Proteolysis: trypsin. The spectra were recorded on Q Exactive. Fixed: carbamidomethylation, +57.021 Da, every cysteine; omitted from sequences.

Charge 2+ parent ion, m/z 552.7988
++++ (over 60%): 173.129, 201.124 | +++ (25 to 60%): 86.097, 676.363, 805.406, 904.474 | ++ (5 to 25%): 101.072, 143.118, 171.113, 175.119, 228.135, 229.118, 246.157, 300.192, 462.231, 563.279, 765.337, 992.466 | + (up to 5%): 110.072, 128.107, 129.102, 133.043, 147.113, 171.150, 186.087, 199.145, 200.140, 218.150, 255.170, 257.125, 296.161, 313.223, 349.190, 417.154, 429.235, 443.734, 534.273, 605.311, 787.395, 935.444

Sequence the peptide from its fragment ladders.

Given a precursor m/z of 552.7988 and a charge of 2+, the neutral mass equals 1103.583 Da.

y series, C-terminal end first, starting from the mass of water plus a proton (19.018):
y1 175.119: +156.101 = R
y2 246.157: +71.038 = A
y4 462.231: +216.074 = a gap that could be D + T, or E + S
y5 563.279: +101.048 = T
y6 676.363: +113.084 = L/I
y7 805.406: +129.043 = E
y8 904.474: +99.068 = V
The gap from the last y ion to the whole peptide (MH+) is 200.12, which corresponds to a gap that could be L/I + S, or T + V

We read the b series from the N-terminus, starting from a proton (1.007):
b2 201.124: +200.117 = a gap that could be L/I + S, or T + V
b3 300.192: +99.068 = V
b4 429.235: +129.043 = E

These steps get as far as [gap 200.117]VELT[gap 216.074]AR, leaving the gaps open. L = Leu or Ile.

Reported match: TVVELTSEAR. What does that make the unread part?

Gap 200.117 -> TV (200.116)
Gap 216.074 -> SE (216.075)
Peptide mass: 1103.582 Da (calculated).

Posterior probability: 99%
Peak labels:
| m/z | ion |
|---|---|
| 175.119 | y1+ |
| 246.157 | y2+ |
| 462.231 | y4+ |
| 563.279 | y5+ |
| 676.363 | y6+ |
| 805.406 | y7+ |
| 904.474 | y8+ |
| 201.124 | b2+ |
| 300.192 | b3+ |
| 429.235 | b4+ |
| 787.395 | y7-H2O+ |
| 443.734 | y8-H2O++ |
| 173.129 | a2+ |
| 171.150 | internal-VV-CO |
| 199.145 | internal-VV |
| 229.118 | internal-VE |
| 86.097 | Imm-L/I |
Further peaks fit a co-eluting peptide: IGGICANAMAK, 2+, precursor 553.28. Ions: y1+ 147.113, b2+ 171.113, y2+ 218.150, b3+ 228.135, y3+ 349.190, y5+ 534.273, y6+ 605.311, y7+ 765.337, y9+ 935.444, y10+ 992.466